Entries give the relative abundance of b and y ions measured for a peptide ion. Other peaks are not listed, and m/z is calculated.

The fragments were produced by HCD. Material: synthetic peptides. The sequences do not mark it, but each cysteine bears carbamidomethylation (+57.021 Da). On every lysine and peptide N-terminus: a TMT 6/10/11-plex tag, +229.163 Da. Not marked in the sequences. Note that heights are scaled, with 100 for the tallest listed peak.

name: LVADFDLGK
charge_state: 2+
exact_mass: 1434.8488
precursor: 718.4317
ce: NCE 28
msms:
  - {mz: 343.254, intensity: 73, ann: "b(1)"}
  - {mz: 376.276, intensity: 12, ann: "y(1)"}
  - {mz: 433.297, intensity: 25, ann: "y(2)"}
  - {mz: 442.323, intensity: 54, ann: "b(2)"}
  - {mz: 513.360, intensity: 22, ann: "b(3)"}
  - {mz: 546.381, intensity: 98, ann: "y(3)"}
  - {mz: 628.387, intensity: 100, ann: "b(4)"}
  - {mz: 661.408, intensity: 17, ann: "y(4)"}
  - {mz: 775.455, intensity: 11, ann: "b(5)"}
  - {mz: 808.477, intensity: 68, ann: "y(5)"}
  - {mz: 890.482, intensity: 69, ann: "b(6)"}
  - {mz: 923.504, intensity: 19, ann: "y(6)"}
  - {mz: 994.541, intensity: 41, ann: "y(7)"}
  - {mz: 1003.566, intensity: 9, ann: "b(7)"}
  - {mz: 1060.588, intensity: 6, ann: "b(8)"}
  - {mz: 1093.609, intensity: 33, ann: "y(8)"}

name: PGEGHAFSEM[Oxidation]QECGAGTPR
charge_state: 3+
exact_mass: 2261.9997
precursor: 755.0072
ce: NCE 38
msms:
  - {mz: 175.119, intensity: 8, ann: "y(1)"}
  - {mz: 272.172, intensity: 20, ann: "y(2)"}
  - {mz: 354.187, intensity: 100, ann: "b(5)++"}
  - {mz: 373.219, intensity: 2, ann: "y(3)"}
  - {mz: 389.706, intensity: 57, ann: "b(6)++"}
  - {mz: 430.241, intensity: 9, ann: "y(4)"}
  - {mz: 463.240, intensity: 18, ann: "b(7)++"}
  - {mz: 501.278, intensity: 5, ann: "y(5)"}
  - {mz: 506.756, intensity: 10, ann: "b(8)++"}
  - {mz: 513.287, intensity: 10, ann: "b(3)"}
  - {mz: 558.299, intensity: 20, ann: "y(6)"}
  - {mz: 570.308, intensity: 46, ann: "b(4)"}
  - {mz: 571.277, intensity: 18, ann: "b(9)++"}
  - {mz: 644.795, intensity: 4, ann: "b(10)++"}
  - {mz: 707.367, intensity: 22, ann: "b(5)"}
  - {mz: 708.824, intensity: 3, ann: "b(11)++"}
  - {mz: 718.330, intensity: 30, ann: "y(7)"}
  - {mz: 778.405, intensity: 15, ann: "b(6)"}
  - {mz: 847.373, intensity: 23, ann: "y(8)"}
  - {mz: 925.473, intensity: 8, ann: "b(7)"}
  - {mz: 975.431, intensity: 12, ann: "y(9)"}
  - {mz: 1012.505, intensity: 3, ann: "b(8)"}
  - {mz: 1141.548, intensity: 4, ann: "b(9)"}
  - {mz: 1338.541, intensity: 3, ann: "y(12)"}

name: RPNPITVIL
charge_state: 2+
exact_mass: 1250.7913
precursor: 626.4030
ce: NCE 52
msms:
  - {mz: 132.102, intensity: 9, ann: "y(1)"}
  - {mz: 245.186, intensity: 5, ann: "y(2)"}
  - {mz: 344.254, intensity: 72, ann: "y(3)"}
  - {mz: 347.714, intensity: 100, ann: "b(4)++"}
  - {mz: 386.271, intensity: 44, ann: "b(1)"}
  - {mz: 404.256, intensity: 39, ann: "b(5)++"}
  - {mz: 454.779, intensity: 8, ann: "b(6)++"}
  - {mz: 483.324, intensity: 6, ann: "b(2)"}
  - {mz: 597.367, intensity: 29, ann: "b(3)"}
  - {mz: 694.420, intensity: 8, ann: "b(4)"}
  - {mz: 807.504, intensity: 11, ann: "b(5)"}
  - {mz: 908.552, intensity: 7, ann: "b(6)"}

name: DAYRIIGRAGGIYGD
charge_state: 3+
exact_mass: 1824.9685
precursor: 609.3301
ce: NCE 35
msms:
  - {mz: 134.045, intensity: 30, ann: "y(1)"}
  - {mz: 191.066, intensity: 55, ann: "y(2)"}
  - {mz: 345.197, intensity: 52, ann: "b(1)"}
  - {mz: 354.130, intensity: 36, ann: "y(3)"}
  - {mz: 368.203, intensity: 79, ann: "b(4)++"}
  - {mz: 416.234, intensity: 21, ann: "b(2)"}
  - {mz: 424.745, intensity: 9, ann: "b(5)++"}
  - {mz: 481.287, intensity: 6, ann: "b(6)++"}
  - {mz: 509.798, intensity: 6, ann: "b(7)++"}
  - {mz: 579.298, intensity: 21, ann: "b(3)"}
  - {mz: 587.848, intensity: 9, ann: "b(8)++"}
  - {mz: 680.388, intensity: 12, ann: "b(11)++"}
  - {mz: 705.878, intensity: 6, ann: "y(13)++"}
  - {mz: 736.930, intensity: 9, ann: "b(12)++"}
  - {mz: 741.397, intensity: 100, ann: "y(14)++"}
  - {mz: 818.462, intensity: 6, ann: "b(13)++"}
  - {mz: 865.416, intensity: 18, ann: "y(9)"}
  - {mz: 978.500, intensity: 18, ann: "y(10)"}
  - {mz: 1091.584, intensity: 24, ann: "y(11)"}

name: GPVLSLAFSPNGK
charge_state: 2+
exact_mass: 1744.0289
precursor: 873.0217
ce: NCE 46
msms:
  - {mz: 287.192, intensity: 86, ann: "b(1)"}
  - {mz: 376.276, intensity: 73, ann: "y(1)"}
  - {mz: 384.244, intensity: 29, ann: "b(2)"}
  - {mz: 433.297, intensity: 37, ann: "y(2)"}
  - {mz: 483.313, intensity: 100, ann: "b(3)"}
  - {mz: 547.340, intensity: 11, ann: "y(3)"}
  - {mz: 596.397, intensity: 71, ann: "b(4)"}
  - {mz: 644.393, intensity: 62, ann: "y(4)"}
  - {mz: 683.429, intensity: 85, ann: "b(5)"}
  - {mz: 731.425, intensity: 23, ann: "y(5)"}
  - {mz: 796.513, intensity: 38, ann: "b(6)"}
  - {mz: 867.550, intensity: 33, ann: "b(7)"}
  - {mz: 878.493, intensity: 8, ann: "y(6)"}
  - {mz: 949.530, intensity: 4, ann: "y(7)"}
  - {mz: 1014.619, intensity: 7, ann: "b(8)"}
  - {mz: 1062.615, intensity: 4, ann: "y(8)"}
  - {mz: 1101.651, intensity: 2, ann: "b(9)"}
  - {mz: 1149.646, intensity: 2, ann: "y(9)"}

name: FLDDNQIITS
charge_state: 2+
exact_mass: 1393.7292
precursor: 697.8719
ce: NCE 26
msms:
  - {mz: 207.098, intensity: 15, ann: "y(2)"}
  - {mz: 320.182, intensity: 3, ann: "y(3)"}
  - {mz: 377.239, intensity: 2, ann: "b(1)"}
  - {mz: 490.323, intensity: 7, ann: "b(2)"}
  - {mz: 605.350, intensity: 10, ann: "b(3)"}
  - {mz: 720.377, intensity: 12, ann: "b(4)"}
  - {mz: 834.419, intensity: 10, ann: "b(5)"}
  - {mz: 962.478, intensity: 100, ann: "b(6)"}
  - {mz: 1075.562, intensity: 67, ann: "b(7)"}
  - {mz: 1188.646, intensity: 22, ann: "b(8)"}

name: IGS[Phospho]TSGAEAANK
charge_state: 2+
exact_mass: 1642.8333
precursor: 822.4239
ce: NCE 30
msms:
  - {mz: 343.254, intensity: 93, ann: "b(1)"}
  - {mz: 376.276, intensity: 100, ann: "y(1)"}
  - {mz: 400.276, intensity: 53, ann: "b(2)"}
  - {mz: 490.319, intensity: 61, ann: "y(2)"}
  - {mz: 561.356, intensity: 49, ann: "y(3)"}
  - {mz: 632.393, intensity: 87, ann: "y(4)"}
  - {mz: 761.435, intensity: 21, ann: "y(5)"}
  - {mz: 832.473, intensity: 26, ann: "y(6)"}
  - {mz: 883.412, intensity: 12, ann: "b(7)"}
  - {mz: 889.494, intensity: 58, ann: "y(7)"}
  - {mz: 976.526, intensity: 46, ann: "y(8)"}
  - {mz: 1012.455, intensity: 19, ann: "b(8)"}
  - {mz: 1077.574, intensity: 77, ann: "y(9)"}

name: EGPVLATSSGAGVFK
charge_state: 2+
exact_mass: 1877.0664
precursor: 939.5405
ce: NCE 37
msms:
  - {mz: 359.213, intensity: 100, ann: "b(1)"}
  - {mz: 376.276, intensity: 93, ann: "y(1)"}
  - {mz: 416.234, intensity: 61, ann: "b(2)"}
  - {mz: 513.287, intensity: 22, ann: "b(3)"}
  - {mz: 523.344, intensity: 89, ann: "y(2)"}
  - {mz: 612.355, intensity: 99, ann: "b(4)"}
  - {mz: 622.413, intensity: 16, ann: "y(3)"}
  - {mz: 679.434, intensity: 42, ann: "y(4)"}
  - {mz: 725.440, intensity: 76, ann: "b(5)"}
  - {mz: 750.471, intensity: 15, ann: "y(5)"}
  - {mz: 796.477, intensity: 45, ann: "b(6)"}
  - {mz: 807.493, intensity: 28, ann: "y(6)"}
  - {mz: 894.525, intensity: 22, ann: "y(7)"}
  - {mz: 897.524, intensity: 17, ann: "b(7)"}
  - {mz: 981.557, intensity: 26, ann: "y(8)"}
  - {mz: 984.556, intensity: 9, ann: "b(8)"}
  - {mz: 1071.588, intensity: 6, ann: "b(9)"}
  - {mz: 1082.604, intensity: 31, ann: "y(9)"}
  - {mz: 1128.610, intensity: 8, ann: "b(10)"}
  - {mz: 1153.641, intensity: 32, ann: "y(10)"}
  - {mz: 1199.647, intensity: 11, ann: "b(11)"}
  - {mz: 1256.668, intensity: 16, ann: "b(12)"}
  - {mz: 1266.725, intensity: 16, ann: "y(11)"}
  - {mz: 1355.737, intensity: 9, ann: "b(13)"}
  - {mz: 1365.794, intensity: 3, ann: "y(12)"}
  - {mz: 1462.847, intensity: 5, ann: "y(13)"}
  - {mz: 1502.805, intensity: 4, ann: "b(14)"}
  - {mz: 1519.868, intensity: 11, ann: "y(14)"}

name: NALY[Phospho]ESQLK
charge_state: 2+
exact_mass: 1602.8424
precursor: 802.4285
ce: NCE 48
msms:
  - {mz: 344.213, intensity: 100, ann: "b(1)"}
  - {mz: 376.276, intensity: 43, ann: "y(1)"}
  - {mz: 415.250, intensity: 82, ann: "b(2)"}
  - {mz: 489.360, intensity: 20, ann: "y(2)"}
  - {mz: 528.334, intensity: 44, ann: "b(3)"}
  - {mz: 617.418, intensity: 5, ann: "y(3)"}
  - {mz: 704.450, intensity: 8, ann: "y(4)"}
  - {mz: 771.364, intensity: 9, ann: "b(4)"}
  - {mz: 833.493, intensity: 3, ann: "y(5)"}
  - {mz: 900.407, intensity: 5, ann: "b(5)"}
  - {mz: 987.439, intensity: 3, ann: "b(6)"}

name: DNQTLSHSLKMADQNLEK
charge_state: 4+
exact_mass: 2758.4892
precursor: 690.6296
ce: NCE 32
msms:
  - {mz: 376.276, intensity: 8, ann: "y(1)"}
  - {mz: 505.318, intensity: 13, ann: "y(2)"}
  - {mz: 513.264, intensity: 3, ann: "b(7)++"}
  - {mz: 528.303, intensity: 6, ann: "b(10)+++"}
  - {mz: 556.780, intensity: 6, ann: "b(8)++"}
  - {mz: 571.983, intensity: 6, ann: "b(11)+++"}
  - {mz: 587.299, intensity: 2, ann: "b(3)"}
  - {mz: 595.662, intensity: 5, ann: "b(12)+++"}
  - {mz: 613.322, intensity: 2, ann: "b(9)++"}
  - {mz: 618.402, intensity: 5, ann: "y(3)"}
  - {mz: 624.685, intensity: 6, ann: "y(12)+++"}
  - {mz: 634.005, intensity: 12, ann: "b(13)+++"}
  - {mz: 653.696, intensity: 2, ann: "y(13)+++"}
  - {mz: 676.691, intensity: 7, ann: "b(14)+++"}
  - {mz: 688.346, intensity: 5, ann: "b(4)"}
  - {mz: 691.391, intensity: 100, ann: "y(14)+++"}
  - {mz: 714.705, intensity: 13, ann: "b(15)+++"}
  - {mz: 732.445, intensity: 3, ann: "y(4)"}
  - {mz: 752.400, intensity: 3, ann: "b(16)+++"}
  - {mz: 767.937, intensity: 5, ann: "y(9)++"}
  - {mz: 795.414, intensity: 2, ann: "b(17)+++"}
  - {mz: 801.430, intensity: 4, ann: "b(5)"}
  - {mz: 824.479, intensity: 5, ann: "y(10)++"}
  - {mz: 860.504, intensity: 5, ann: "y(5)"}
  - {mz: 867.995, intensity: 10, ann: "y(11)++"}
  - {mz: 888.462, intensity: 5, ann: "b(6)"}
  - {mz: 936.524, intensity: 4, ann: "y(12)++"}
  - {mz: 950.504, intensity: 3, ann: "b(13)++"}
  - {mz: 975.531, intensity: 1, ann: "y(6)"}
  - {mz: 980.040, intensity: 3, ann: "y(13)++"}

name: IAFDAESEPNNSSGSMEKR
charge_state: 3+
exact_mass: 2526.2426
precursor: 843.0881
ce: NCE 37
msms:
  - {mz: 175.119, intensity: 31, ann: "y(1)"}
  - {mz: 266.692, intensity: 13, ann: "y(2)++"}
  - {mz: 331.213, intensity: 4, ann: "y(3)++"}
  - {mz: 343.254, intensity: 54, ann: "b(1)"}
  - {mz: 414.291, intensity: 45, ann: "b(2)"}
  - {mz: 440.250, intensity: 3, ann: "y(5)++"}
  - {mz: 512.276, intensity: 4, ann: "y(7)++"}
  - {mz: 532.377, intensity: 19, ann: "y(2)"}
  - {mz: 561.360, intensity: 18, ann: "b(3)"}
  - {mz: 612.814, intensity: 4, ann: "y(9)++"}
  - {mz: 661.419, intensity: 4, ann: "y(3)"}
  - {mz: 669.835, intensity: 3, ann: "y(10)++"}
  - {mz: 676.387, intensity: 100, ann: "b(4)"}
  - {mz: 718.362, intensity: 22, ann: "y(11)++"}
  - {mz: 747.424, intensity: 33, ann: "b(5)"}
  - {mz: 792.460, intensity: 3, ann: "y(4)"}
  - {mz: 826.399, intensity: 2, ann: "y(13)++"}
  - {mz: 876.466, intensity: 44, ann: "b(6)"}
  - {mz: 879.492, intensity: 4, ann: "y(5)"}
  - {mz: 890.920, intensity: 3, ann: "y(14)++"}
  - {mz: 926.439, intensity: 4, ann: "y(15)++"}
  - {mz: 936.513, intensity: 13, ann: "y(6)"}
  - {mz: 963.498, intensity: 20, ann: "b(7)"}
  - {mz: 1023.545, intensity: 12, ann: "y(7)"}
  - {mz: 1092.541, intensity: 21, ann: "b(8)"}
  - {mz: 1110.578, intensity: 15, ann: "y(8)"}
  - {mz: 1224.620, intensity: 7, ann: "y(9)"}
  - {mz: 1338.663, intensity: 6, ann: "y(10)"}
  - {mz: 1417.680, intensity: 3, ann: "b(11)"}
  - {mz: 1435.716, intensity: 23, ann: "y(11)"}
  - {mz: 1651.791, intensity: 4, ann: "y(13)"}